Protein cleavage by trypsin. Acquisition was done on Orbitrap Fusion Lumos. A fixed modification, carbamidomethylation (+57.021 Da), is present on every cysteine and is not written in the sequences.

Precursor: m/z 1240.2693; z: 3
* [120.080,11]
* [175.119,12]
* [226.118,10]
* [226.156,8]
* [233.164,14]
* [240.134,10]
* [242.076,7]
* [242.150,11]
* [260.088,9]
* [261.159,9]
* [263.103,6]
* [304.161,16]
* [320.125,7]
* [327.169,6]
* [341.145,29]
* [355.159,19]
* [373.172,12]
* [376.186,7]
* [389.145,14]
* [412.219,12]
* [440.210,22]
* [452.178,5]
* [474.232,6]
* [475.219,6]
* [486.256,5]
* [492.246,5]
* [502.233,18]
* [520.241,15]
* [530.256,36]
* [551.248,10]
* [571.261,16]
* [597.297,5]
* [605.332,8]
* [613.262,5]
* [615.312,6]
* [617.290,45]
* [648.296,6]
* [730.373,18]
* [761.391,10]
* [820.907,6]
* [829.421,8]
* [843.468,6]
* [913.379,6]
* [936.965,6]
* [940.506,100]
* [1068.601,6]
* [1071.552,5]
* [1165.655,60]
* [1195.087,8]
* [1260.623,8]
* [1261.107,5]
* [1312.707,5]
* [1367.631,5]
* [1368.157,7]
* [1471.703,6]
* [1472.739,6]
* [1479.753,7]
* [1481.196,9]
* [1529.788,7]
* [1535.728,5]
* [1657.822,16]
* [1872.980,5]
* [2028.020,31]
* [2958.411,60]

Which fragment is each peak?
175.119 (y1), 304.161 (y2), 530.256 (y4), 617.290 (y5), 730.373 (y6), 940.506 (y8), 1068.601 (y9), 1165.655 (y10), 1312.707 (y11), 1472.739 (y12), 1529.788 (y13), 1657.822 (y14), 829.421 (y14 2+), 2028.020 (y18), 2958.411 (y26), 261.159 (b2), 376.186 (b3), 520.241 (b5), 761.391 (b7), 820.907 (y14-NH3 2+), 502.233 (b5-H2O), 615.312 (b6-H2O), 233.164 (a2), 492.246 (a5), 226.118 (int(QP)), 226.156 (int(PK)), 242.076 (int(DGS-H2O)), 242.150 (int(LQ)), 260.088 (int(DGS)), 263.103 (int(FD)), 320.125 (int(FDG)), 341.145 (int(PQD)), 373.172 (int(DGSL)), 440.210 (int(PQDV)), 120.080 (immonium F)

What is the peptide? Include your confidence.
IFDGSLQPQDVMCSIGVVDQGCFPKPLLSPEER (confidence 0.99)

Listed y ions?
y1, y2, y4, y5, y6, y8, y9, y10, y11, y12, y13, y14, y18 and y26.

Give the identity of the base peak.
m/z 940.506 represents y8, namely the last 8 residues (PLLSPEER), charge 1+.

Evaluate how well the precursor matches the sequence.
The deviation from the calculated m/z of 1240.2686 is +0.5 ppm.

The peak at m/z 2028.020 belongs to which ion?
The ion at m/z 2028.020 is y18, corresponding to the last 18 residues (GVVDQGCFPKPLLSPEER), charge 1+.